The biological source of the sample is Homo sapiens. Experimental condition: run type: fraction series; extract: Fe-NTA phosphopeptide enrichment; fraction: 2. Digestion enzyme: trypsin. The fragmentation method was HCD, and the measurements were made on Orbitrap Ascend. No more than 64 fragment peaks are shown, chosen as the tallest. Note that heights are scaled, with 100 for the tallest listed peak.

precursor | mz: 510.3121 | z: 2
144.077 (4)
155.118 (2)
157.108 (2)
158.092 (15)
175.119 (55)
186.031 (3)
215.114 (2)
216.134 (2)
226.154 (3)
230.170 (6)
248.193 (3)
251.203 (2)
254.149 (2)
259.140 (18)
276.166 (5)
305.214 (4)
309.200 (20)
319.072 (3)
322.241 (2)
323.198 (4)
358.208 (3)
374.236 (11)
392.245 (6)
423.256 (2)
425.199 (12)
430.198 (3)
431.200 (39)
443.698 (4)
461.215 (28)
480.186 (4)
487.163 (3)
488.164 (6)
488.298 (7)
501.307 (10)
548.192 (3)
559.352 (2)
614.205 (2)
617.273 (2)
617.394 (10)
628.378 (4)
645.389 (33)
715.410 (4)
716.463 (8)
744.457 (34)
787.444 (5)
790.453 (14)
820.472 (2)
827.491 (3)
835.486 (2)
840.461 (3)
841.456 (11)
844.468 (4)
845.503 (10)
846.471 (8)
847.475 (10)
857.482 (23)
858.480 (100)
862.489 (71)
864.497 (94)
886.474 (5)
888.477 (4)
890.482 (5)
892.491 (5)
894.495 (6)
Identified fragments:
m/z 175.119: y1
m/z 276.166: y2
m/z 628.378: y6
m/z 392.245: b1
m/z 645.389: b4
m/z 744.457: b5
m/z 845.503: b6
m/z 157.108: y1-H2O
m/z 158.092: y1-NH3
m/z 259.140: y2-NH3
m/z 358.208: y3-NH3
m/z 827.491: b6-H2O
m/z 617.394: a4
m/z 716.463: a5
m/z 501.307: prec-H2O^2
m/z 254.149: internal AS[-18.0106]L
m/z 305.214: tag ion
Leading candidate: [+304.2071]-SAS[-18.0106]LVTR
Confidence: 80%
Could also be: n/a
Observed mass: 1018.610 Da